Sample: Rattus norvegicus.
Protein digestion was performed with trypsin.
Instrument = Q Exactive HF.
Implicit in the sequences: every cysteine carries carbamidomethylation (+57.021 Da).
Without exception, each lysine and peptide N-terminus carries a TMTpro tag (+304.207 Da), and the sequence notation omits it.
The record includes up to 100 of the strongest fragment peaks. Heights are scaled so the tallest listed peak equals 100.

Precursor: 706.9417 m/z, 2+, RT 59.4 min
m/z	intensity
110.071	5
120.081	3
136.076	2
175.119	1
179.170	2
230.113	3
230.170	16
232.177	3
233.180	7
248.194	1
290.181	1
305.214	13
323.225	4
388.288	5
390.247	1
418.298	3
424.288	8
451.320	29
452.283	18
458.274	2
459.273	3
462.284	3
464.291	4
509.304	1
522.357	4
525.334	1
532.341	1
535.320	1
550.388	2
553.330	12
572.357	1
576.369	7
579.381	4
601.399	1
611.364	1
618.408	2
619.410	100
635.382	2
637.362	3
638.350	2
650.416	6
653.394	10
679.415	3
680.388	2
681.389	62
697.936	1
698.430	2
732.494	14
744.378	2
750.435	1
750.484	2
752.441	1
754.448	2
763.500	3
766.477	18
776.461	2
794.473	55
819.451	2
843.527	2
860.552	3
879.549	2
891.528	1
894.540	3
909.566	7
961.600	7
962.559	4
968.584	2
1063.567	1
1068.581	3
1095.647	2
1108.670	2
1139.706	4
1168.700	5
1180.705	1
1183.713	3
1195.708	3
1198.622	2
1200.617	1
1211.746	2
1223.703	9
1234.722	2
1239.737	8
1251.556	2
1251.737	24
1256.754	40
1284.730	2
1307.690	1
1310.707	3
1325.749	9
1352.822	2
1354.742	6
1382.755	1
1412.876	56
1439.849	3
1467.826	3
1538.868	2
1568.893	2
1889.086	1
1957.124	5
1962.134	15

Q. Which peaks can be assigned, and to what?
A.
- y1 +K, 451.32
- y2 +A, 522.36
- y3 +P, 619.41
- y4 +I, 732.49
- y5 +Q, 860.55
- y6 +T, 961.60
- b1 +F, 452.28
- b2 +T, 553.33
- b3 +Q, 681.39
- b4 +I, 794.47
- b5 +P, 891.53
- b6 +A, 962.56
- y3-H2O, 601.40
- y5-NH3, 843.53
- b2-H2O, 535.32
- b4-H2O, 776.46
- a1, 424.29
- a2, 525.33
- a3, 653.39
- a4, 766.48
- precursor-H2O²⁺, 697.94
- precursor-NH3²⁺, 698.43
- precursor, 1412.88
- internal TQ, 230.11
- F immonium, 120.08
- tag ion, 305.21

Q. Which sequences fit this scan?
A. FTQIPAK [0.99]

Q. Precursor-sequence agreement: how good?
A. The expected m/z is 706.9415, making the error +0.3 ppm.

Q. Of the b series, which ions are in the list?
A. b1, b2, b3, b4, b5 and b6.